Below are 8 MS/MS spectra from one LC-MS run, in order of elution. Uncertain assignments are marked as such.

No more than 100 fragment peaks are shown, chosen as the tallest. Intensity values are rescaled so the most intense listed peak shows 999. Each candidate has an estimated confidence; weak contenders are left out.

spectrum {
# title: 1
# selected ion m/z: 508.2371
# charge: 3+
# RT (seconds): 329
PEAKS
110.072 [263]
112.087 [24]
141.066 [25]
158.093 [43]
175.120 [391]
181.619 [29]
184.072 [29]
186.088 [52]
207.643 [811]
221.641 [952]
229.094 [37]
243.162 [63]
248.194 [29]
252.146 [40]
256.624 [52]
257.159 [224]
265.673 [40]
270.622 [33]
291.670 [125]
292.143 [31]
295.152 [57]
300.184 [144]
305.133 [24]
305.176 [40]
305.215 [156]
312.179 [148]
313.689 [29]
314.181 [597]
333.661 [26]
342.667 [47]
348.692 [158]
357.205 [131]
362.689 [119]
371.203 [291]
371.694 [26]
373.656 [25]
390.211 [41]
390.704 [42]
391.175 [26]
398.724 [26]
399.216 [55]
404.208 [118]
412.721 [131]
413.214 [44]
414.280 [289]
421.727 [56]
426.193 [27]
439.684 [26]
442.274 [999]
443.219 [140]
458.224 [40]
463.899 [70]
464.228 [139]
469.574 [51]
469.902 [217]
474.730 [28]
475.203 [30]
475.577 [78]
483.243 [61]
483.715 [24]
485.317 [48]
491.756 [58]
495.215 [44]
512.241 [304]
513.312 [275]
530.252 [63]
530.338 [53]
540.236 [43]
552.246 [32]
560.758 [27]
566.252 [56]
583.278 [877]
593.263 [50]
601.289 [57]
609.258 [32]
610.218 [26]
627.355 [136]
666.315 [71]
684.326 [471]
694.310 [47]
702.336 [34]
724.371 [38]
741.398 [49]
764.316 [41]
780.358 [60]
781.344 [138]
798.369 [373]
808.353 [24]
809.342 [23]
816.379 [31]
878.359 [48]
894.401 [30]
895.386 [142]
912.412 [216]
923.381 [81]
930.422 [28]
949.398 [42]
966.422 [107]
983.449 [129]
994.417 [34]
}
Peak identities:
- 175.120: y(1)+
- 312.179: y(2)+
- 443.219: y(3)+
- 610.218: y(4)+
- 442.274: b(1)+
- 221.641: b(1)++
- 513.312: b(2)+
- 257.159: b(2)++
- 627.355: b(3)+
- 314.181: b(3)++
- 741.398: b(4)+
- 371.203: b(4)++
- 421.727: b(5)++
- 158.093: y(1)-NH3+
- 295.152: y(2)-NH3+
- 426.193: y(3)-NH3+
- 512.241: y(4)-H3PO4+
- 256.624: y(4)-H3PO4++
- 583.278: y(5)-H3PO4+
- 292.143: y(5)-H3PO4++
- 684.326: y(6)-H3PO4+
- 342.667: y(6)-H3PO4++
- 798.369: y(7)-H3PO4+
- 912.412: y(8)-H3PO4+
- 983.449: y(9)-H3PO4+
- 305.176: b(3)-H2O++
- 724.371: b(4)-NH3+
- 362.689: b(4)-NH3++
- 412.721: b(5)-H2O++
- 413.214: b(5)-NH3++
- 491.756: b(7)-H3PO4++
- 414.280: a(1)+
- 485.317: a(2)+
- 475.577: parent-H3PO4+++
- 186.088: internal-AN
- 229.094: internal-NN
- 110.072: imm(H)
- 112.087: imm(R-NH3)
- 305.215: cleaved tag
Rank 1: [TMTpro]-HANNTAS[Phospho]MHR (0.98)
Intensity explained: 66%; Order not shown by the fragments: none

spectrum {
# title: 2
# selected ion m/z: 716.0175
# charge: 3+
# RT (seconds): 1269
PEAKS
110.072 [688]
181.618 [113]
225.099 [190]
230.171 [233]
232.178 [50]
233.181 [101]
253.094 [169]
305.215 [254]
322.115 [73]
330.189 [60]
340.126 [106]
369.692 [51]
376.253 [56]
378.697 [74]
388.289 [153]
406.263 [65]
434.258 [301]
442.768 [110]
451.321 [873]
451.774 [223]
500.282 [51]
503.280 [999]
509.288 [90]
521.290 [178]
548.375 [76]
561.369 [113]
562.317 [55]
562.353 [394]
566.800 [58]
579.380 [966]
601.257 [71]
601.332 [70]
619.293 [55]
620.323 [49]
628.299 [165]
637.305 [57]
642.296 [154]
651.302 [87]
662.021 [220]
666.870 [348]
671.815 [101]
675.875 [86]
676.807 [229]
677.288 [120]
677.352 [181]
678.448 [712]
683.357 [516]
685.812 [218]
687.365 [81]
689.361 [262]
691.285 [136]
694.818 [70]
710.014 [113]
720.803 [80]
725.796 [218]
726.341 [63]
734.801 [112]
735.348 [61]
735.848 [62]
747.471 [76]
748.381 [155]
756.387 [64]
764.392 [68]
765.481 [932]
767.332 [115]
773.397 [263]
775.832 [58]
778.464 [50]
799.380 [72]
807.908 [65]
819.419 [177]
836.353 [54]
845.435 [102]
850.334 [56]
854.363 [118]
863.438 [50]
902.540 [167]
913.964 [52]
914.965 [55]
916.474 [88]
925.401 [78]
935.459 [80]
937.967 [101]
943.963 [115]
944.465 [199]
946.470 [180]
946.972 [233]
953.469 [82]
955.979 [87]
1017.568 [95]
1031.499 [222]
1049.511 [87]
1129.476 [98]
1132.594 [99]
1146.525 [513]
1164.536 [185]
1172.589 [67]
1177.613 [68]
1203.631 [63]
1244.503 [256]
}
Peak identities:
- 451.321: y(1)+
- 579.380: y(2)+
- 678.448: y(3)+
- 765.481: y(4)+
- 902.540: y(5)+
- 451.774: y(5)++
- 1017.568: y(6)+
- 509.288: y(6)++
- 1132.594: y(7)+
- 566.800: y(7)++
- 1203.631: y(8)+
- 773.397: y(12)++
- 434.258: b(1)+
- 601.257: b(2)+
- 1129.476: b(8)+
- 1244.503: b(9)+
- 691.285: b(10)++
- 734.801: b(11)++
- 561.369: y(2)-H2O+
- 562.353: y(2)-NH3+
- 747.471: y(4)-H2O+
- 442.768: y(5)-H2O++
- 500.282: y(6)-H2O++
- 764.392: y(12)-H2O++
- 807.908: y(13)-H3PO4++
- 503.280: b(2)-H3PO4+
- 687.365: b(4)-H3PO4+
- 767.332: b(4)-H2O+
- 854.363: b(5)-H2O+
- 845.435: b(6)-H3PO4+
- 925.401: b(6)-H2O+
- 916.474: b(7)-H3PO4+
- 1031.499: b(8)-H3PO4+
- 1146.525: b(9)-H3PO4+
- 642.296: b(10)-H3PO4++
- 685.812: b(11)-H3PO4++
- 725.796: b(11)-H2O++
- 735.348: b(12)-H3PO4++
- 799.380: b(13)-H3PO4++
- 406.263: a(1)+
- 683.357: parent-H3PO4+++
- 710.014: parent-H2O+++
- 225.099: internal-HS
- 253.094: internal-DH
- 322.115: internal-DHS-H2O
- 340.126: internal-DHS
- 110.072: imm(H)
- 305.215: cleaved tag
- 735.848: b(12)-H3PO4++ isotope
Rank 1: [TMTpro]-ES[Phospho]PSSAADDHSVQK[TMTpro] (0.95)
Intensity explained: 67%; Order not shown by the fragments: P3-A6

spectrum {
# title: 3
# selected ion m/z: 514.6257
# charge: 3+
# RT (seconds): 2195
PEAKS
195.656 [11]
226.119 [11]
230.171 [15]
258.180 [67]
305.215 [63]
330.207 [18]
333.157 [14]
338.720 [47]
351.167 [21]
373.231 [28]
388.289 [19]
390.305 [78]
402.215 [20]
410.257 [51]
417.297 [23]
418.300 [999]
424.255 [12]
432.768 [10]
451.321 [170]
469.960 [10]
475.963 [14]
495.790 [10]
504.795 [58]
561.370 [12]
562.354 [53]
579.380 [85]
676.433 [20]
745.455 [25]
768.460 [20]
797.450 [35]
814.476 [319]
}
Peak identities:
- 451.321: y(1)+
- 579.380: y(2)+
- 676.433: y(3)+
- 338.720: y(3)++
- 418.300: b(1)+
- 561.370: y(2)-H2O+
- 562.354: y(2)-NH3+
- 330.207: y(3)-NH3++
- 745.455: y(4)-H3PO4+
- 373.231: y(4)-H3PO4++
- 768.460: b(5)-H3PO4+
- 390.305: a(1)+
- 226.119: internal-PQ
- 305.215: cleaved tag
Rank 1: [TMTpro]-LPPSS[Phospho]PQK[TMTpro] (0.95); else [TMTpro]-LPPS[Phospho]SPQK[TMTpro] (0.05)
Intensity explained: 70%; Order not shown by the fragments: P2-S5

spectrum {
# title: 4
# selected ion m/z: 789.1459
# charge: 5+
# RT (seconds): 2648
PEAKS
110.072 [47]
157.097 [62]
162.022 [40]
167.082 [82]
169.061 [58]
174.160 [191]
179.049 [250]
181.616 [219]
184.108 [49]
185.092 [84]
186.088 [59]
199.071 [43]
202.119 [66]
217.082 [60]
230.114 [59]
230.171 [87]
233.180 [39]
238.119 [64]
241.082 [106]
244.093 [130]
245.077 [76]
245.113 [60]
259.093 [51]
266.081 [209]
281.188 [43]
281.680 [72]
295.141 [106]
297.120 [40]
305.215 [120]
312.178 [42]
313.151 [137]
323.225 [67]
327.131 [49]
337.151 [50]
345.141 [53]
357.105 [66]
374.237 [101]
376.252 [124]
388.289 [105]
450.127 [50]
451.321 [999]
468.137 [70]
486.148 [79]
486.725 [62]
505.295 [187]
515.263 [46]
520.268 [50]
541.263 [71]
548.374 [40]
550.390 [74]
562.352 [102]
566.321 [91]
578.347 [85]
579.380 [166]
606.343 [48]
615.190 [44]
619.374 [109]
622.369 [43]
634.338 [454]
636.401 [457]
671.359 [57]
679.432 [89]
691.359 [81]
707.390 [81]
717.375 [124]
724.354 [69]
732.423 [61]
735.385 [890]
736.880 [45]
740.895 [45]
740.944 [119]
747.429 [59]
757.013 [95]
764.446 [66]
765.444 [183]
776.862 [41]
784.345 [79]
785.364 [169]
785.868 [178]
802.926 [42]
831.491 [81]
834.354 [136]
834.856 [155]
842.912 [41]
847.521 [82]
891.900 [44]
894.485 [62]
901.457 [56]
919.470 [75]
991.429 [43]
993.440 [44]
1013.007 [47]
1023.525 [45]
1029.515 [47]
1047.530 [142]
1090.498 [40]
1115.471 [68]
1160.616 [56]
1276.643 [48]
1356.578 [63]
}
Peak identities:
- 451.321: y(1)+
- 579.380: y(2)+
- 636.401: y(3)+
- 765.444: y(4)+
- 894.485: y(5)+
- 1023.525: y(6)+
- 376.252: b(1)+
- 505.295: b(2)+
- 634.338: b(3)+
- 735.385: b(4)+
- 919.470: b(6)+
- 1047.530: b(7)+
- 1160.616: b(8)+
- 562.352: y(2)-NH3+
- 281.680: y(2)-NH3++
- 619.374: y(3)-NH3+
- 747.429: y(4)-H2O+
- 717.375: b(4)-H2O+
- 901.457: b(6)-H2O+
- 1029.515: b(7)-H2O+
- 606.343: a(3)+
- 707.390: a(4)+
- 157.097: internal-PS-CO
- 167.082: internal-PS-H2O
- 185.092: internal-PS
- 186.088: internal-GQ
- 199.071: internal-DT-H2O
- 202.119: internal-TQ-CO
- 217.082: internal-DT
- 230.114: internal-TQ
- 241.082: internal-EE-H2O
- 244.093: internal-DQ
- 245.077: internal-DE
- 259.093: internal-EE
- 295.141: internal-PSQ-H2O
- 313.151: internal-PSQ
- 327.131: internal-QDT-H2O
- 345.141: internal-QDT
- 541.263: internal-PSQLD
- 305.215: cleaved tag
Rank 1: [TMTpro]-AEETPSQLDQDTQVQDMDEGS[Phospho]DDEEEGQK[TMTpro] (0.55); else [TMTpro]-AEETPSQLDQDT[Phospho]QVQDMDEGSDDEEEGQK[TMTpro] (0.35)

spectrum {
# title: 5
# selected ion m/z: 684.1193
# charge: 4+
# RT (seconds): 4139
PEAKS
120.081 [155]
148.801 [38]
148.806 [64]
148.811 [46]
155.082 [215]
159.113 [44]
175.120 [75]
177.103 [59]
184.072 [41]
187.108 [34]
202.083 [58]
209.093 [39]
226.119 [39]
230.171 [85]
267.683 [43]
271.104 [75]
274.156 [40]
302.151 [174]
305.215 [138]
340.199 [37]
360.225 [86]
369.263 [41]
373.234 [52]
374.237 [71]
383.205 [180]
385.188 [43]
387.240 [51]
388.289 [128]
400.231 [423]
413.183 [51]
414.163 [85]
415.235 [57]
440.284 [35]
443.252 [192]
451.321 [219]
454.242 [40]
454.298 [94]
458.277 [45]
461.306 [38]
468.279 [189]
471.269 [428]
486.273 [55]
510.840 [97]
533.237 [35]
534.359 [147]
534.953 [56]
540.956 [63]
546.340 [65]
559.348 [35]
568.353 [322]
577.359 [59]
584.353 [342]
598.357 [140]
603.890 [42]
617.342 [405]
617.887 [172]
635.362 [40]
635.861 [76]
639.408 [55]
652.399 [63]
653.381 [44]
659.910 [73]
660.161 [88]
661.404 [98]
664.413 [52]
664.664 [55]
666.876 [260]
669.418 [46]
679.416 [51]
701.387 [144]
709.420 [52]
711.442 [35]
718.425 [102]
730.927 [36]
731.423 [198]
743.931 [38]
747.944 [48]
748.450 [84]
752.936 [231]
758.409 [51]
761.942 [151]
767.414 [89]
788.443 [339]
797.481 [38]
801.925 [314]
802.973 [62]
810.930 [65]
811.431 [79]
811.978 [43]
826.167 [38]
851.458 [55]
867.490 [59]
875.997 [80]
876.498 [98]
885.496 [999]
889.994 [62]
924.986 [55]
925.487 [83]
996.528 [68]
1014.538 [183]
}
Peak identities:
- 175.120: y(1)+
- 400.231: y(4)+
- 471.269: y(5)+
- 584.353: y(6)+
- 731.423: y(7)+
- 788.443: y(8)+
- 885.496: y(9)+
- 443.252: y(9)++
- 1014.538: y(10)+
- 369.263: b(1)++
- 617.342: b(5)++
- 666.876: b(6)++
- 767.414: b(8)++
- 810.930: b(9)++
- 924.986: b(11)++
- 383.205: y(4)-NH3+
- 454.242: y(5)-NH3+
- 996.528: y(10)-H2O+
- 454.298: b(3)-H3PO4++
- 510.840: b(4)-H3PO4++
- 568.353: b(5)-H3PO4++
- 617.887: b(6)-H3PO4++
- 661.404: b(7)-H3PO4++
- 701.387: b(7)-H2O++
- 718.425: b(8)-H3PO4++
- 758.409: b(8)-H2O++
- 761.942: b(9)-H3PO4++
- 801.925: b(9)-H2O++
- 851.458: b(10)-H2O++
- 875.997: b(11)-H3PO4++
- 155.082: internal-PG
- 159.113: internal-VS-CO
- 184.072: internal-SN-H2O
- 187.108: internal-VS
- 202.083: internal-SN
- 226.119: internal-APG
- 302.151: internal-PGF
- 415.235: internal-PGFL
- 486.273: internal-PGFLA
- 120.081: imm(F)
- 305.215: cleaved tag
- 811.431: b(9)++ isotope
- 876.498: b(11)-H3PO4++ isotope
- 925.487: b(11)++ isotope
Rank 1: [TMTpro]-K[TMTpro]TS[Phospho]LDVSNSVEPGFLAPGAR (0.75); else [TMTpro]-K[TMTpro]T[Phospho]SLDVSNSVEPGFLAPGAR (0.25)

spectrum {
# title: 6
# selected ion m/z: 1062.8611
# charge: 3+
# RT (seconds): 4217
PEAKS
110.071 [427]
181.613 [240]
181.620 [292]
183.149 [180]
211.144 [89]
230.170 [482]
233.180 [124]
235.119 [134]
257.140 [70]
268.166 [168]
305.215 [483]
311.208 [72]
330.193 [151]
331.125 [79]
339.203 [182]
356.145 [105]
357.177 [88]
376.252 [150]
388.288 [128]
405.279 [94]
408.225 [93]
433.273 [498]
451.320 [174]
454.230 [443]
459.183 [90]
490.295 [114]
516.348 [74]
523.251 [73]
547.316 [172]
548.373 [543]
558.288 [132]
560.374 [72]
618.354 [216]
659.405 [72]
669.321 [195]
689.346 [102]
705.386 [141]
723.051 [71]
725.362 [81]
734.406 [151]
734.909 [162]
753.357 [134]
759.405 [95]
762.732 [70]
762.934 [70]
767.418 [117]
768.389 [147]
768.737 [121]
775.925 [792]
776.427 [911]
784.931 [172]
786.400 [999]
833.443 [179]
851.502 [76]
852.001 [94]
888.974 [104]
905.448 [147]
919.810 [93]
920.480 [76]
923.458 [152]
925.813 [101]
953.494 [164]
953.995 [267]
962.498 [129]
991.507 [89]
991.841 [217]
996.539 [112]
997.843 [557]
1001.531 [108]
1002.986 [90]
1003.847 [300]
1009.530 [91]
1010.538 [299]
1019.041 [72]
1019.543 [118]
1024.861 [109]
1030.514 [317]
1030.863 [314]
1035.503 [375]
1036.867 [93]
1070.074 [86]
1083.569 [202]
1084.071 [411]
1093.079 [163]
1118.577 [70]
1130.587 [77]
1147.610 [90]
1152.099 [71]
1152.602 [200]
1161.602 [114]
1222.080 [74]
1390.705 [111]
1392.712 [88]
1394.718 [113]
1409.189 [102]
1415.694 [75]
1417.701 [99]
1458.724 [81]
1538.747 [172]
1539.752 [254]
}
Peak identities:
- 689.346: y(7)+
- 786.400: y(8)+
- 923.458: y(9)+
- 1538.747: y(14)+
- 433.273: b(1)+
- 490.295: b(2)+
- 547.316: b(3)+
- 618.354: b(4)+
- 705.386: b(5)+
- 833.443: b(6)+
- 920.480: b(7)+
- 1035.503: b(8)+
- 734.406: b(9)++
- 768.389: y(8)-H2O+
- 905.448: y(9)-H2O+
- 775.925: b(10)-H3PO4++
- 888.974: b(12)-H3PO4++
- 953.494: b(13)-H3PO4++
- 1083.569: b(15)-H3PO4++
- 1152.099: b(16)-H3PO4++
- 405.279: a(1)+
- 268.166: internal-PLG
- 331.125: internal-QSD
- 339.203: internal-PLGA
- 356.145: internal-PEE
- 357.177: internal-LGAD
- 454.230: internal-PLGAD
- 753.357: internal-PEELFH
- 110.071: imm(H)
- 305.215: cleaved tag
- 734.909: b(9)++ isotope
- 776.427: b(10)-H3PO4++ isotope
- 953.995: b(13)-H3PO4++ isotope
- 1084.071: b(15)-H3PO4++ isotope
- 1539.752: y(14)+ isotope
Rank 1: [TMTpro]-QGGASQSDK[TMTpro]T[Phospho]PEELFHPLGADSQV (0.99)
Intensity explained: 50%; Order not shown by the fragments: P11-F15, L18-V24

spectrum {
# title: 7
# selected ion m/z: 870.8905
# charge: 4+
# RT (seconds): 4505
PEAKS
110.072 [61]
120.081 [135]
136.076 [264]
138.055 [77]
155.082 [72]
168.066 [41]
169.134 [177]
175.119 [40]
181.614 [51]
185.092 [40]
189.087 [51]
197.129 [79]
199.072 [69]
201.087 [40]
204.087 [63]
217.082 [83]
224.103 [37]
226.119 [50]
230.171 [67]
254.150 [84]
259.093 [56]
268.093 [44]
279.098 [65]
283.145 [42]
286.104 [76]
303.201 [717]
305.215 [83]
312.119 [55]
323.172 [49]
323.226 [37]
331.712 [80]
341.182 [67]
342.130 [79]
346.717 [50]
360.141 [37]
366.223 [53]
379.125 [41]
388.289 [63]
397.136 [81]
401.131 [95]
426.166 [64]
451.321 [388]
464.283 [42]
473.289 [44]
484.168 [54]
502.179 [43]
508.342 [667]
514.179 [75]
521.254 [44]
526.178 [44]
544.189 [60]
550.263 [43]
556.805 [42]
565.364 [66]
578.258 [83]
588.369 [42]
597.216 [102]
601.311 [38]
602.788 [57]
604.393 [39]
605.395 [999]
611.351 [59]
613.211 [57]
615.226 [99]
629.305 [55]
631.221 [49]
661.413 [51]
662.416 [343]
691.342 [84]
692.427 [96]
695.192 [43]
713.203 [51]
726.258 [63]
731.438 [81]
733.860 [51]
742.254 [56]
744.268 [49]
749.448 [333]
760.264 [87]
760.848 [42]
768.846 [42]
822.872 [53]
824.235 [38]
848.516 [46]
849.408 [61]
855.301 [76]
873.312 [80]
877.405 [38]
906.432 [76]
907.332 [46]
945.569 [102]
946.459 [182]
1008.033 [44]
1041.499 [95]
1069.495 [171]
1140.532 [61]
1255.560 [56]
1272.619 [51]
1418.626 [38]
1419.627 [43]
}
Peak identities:
- 451.321: y(1)+
- 508.342: y(2)+
- 605.395: y(3)+
- 303.201: y(3)++
- 692.427: y(4)+
- 346.717: y(4)++
- 749.448: y(5)+
- 848.516: y(6)+
- 945.569: y(7)+
- 473.289: y(7)++
- 201.087: b(2)+
- 713.203: b(6)+
- 588.369: y(3)-NH3+
- 731.438: y(5)-H2O+
- 366.223: y(5)-H2O++
- 464.283: y(7)-H2O++
- 312.119: b(3)-H2O+
- 514.179: b(5)-H3PO4+
- 615.226: b(6)-H3PO4+
- 695.192: b(6)-H2O+
- 744.268: b(7)-H3PO4+
- 824.235: b(7)-H2O+
- 873.312: b(8)-H3PO4+
- 155.082: internal-PG
- 169.134: internal-PV-CO
- 185.092: internal-SP
- 189.087: internal-SE-CO
- 197.129: internal-PV
- 199.072: internal-SE-H2O
- 217.082: internal-SE
- 254.150: internal-PVG
- 259.093: internal-EE
- 279.098: internal-YD
- 341.182: internal-PVGS
- 342.130: internal-PED
- 360.141: internal-TEE
- 426.166: internal-FYD
- 578.258: internal-PEDVH
- 691.342: internal-PEDVHL
- 110.072: imm(H)
- 120.081: imm(F)
- 136.076: imm(Y)
- 305.215: cleaved tag
Rank 1: [Acetyl]-ASES[Phospho]DTEEFYDAPEDVHLGTGYPVGSPGK[TMTpro] (0.70); else [Acetyl]-AS[Phospho]ESDTEEFYDAPEDVHLGTGYPVGSPGK[TMTpro] (0.20)

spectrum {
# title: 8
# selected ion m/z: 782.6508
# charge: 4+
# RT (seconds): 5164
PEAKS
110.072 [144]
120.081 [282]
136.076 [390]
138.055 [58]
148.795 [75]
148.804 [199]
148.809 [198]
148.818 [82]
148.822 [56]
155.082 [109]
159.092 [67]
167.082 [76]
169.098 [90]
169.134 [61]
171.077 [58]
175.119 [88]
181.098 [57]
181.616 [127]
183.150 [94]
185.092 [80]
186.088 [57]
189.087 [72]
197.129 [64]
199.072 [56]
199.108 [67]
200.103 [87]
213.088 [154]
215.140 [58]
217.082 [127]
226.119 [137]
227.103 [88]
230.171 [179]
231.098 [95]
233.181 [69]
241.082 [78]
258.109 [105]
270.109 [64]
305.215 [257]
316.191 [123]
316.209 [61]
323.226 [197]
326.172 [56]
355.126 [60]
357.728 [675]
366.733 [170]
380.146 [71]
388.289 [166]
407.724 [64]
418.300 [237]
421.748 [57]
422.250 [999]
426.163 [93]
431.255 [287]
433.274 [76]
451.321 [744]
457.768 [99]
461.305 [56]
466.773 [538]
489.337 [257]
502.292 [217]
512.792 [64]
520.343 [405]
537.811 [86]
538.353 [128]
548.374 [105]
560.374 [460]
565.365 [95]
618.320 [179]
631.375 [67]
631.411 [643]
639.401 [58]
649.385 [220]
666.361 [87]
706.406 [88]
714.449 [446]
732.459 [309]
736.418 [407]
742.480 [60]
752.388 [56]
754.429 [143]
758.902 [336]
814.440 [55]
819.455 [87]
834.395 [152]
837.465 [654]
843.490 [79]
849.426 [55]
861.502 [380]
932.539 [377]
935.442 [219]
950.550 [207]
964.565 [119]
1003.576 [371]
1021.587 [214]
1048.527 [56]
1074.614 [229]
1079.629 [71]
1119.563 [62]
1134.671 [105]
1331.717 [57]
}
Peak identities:
- 451.321: y(1)+
- 618.320: y(2)+
- 834.395: y(4)+
- 935.442: y(5)+
- 1048.527: y(6)+
- 1119.563: y(7)+
- 418.300: b(1)+
- 489.337: b(2)+
- 560.374: b(3)+
- 631.411: b(4)+
- 732.459: b(5)+
- 861.502: b(6)+
- 932.539: b(7)+
- 1003.576: b(8)+
- 1074.614: b(9)+
- 1331.717: b(11)+
- 520.343: y(2)-H3PO4+
- 649.385: y(3)-H3PO4+
- 736.418: y(4)-H3PO4+
- 837.465: y(5)-H3PO4+
- 950.550: y(6)-H3PO4+
- 1021.587: y(7)-H3PO4+
- 1134.671: y(8)-H3PO4+
- 714.449: b(5)-H2O+
- 843.490: b(6)-H2O+
- 171.077: internal-TS-H2O
- 186.088: internal-NA
- 189.087: internal-TS
- 197.129: internal-IT-H2O
- 199.072: internal-SE-H2O
- 200.103: internal-AQ
- 213.088: internal-TE-H2O
- 215.140: internal-IT
- 217.082: internal-SE
- 231.098: internal-TE
- 258.109: internal-QE
- 380.146: internal-SEY
- 136.076: imm(Y)
- 305.215: cleaved tag
Rank 1: [TMTpro]-IAAATEAAAQENASEYLAITSES[Phospho]K[TMTpro] (0.98)
Intensity explained: 52%; Order not shown by the fragments: Q10-E11, N12-L17, S21-E22

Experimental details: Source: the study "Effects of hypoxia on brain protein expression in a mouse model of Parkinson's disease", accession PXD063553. The sample material stems from Mus musculus. Experimental condition: strain: C57BL/6J; material: substantia nigra; extract: phosphopeptide enrichment (Fe-NTA); method: TMTpro multiplex, Orbitrap LC-MS/MS; mixed conditions: alpha-synuclein monomer or preformed fibril injection, normoxia (21% oxygen) or hypoxia (11% oxygen). Protease for the digest: trypsin. Ions fragmented via HCD.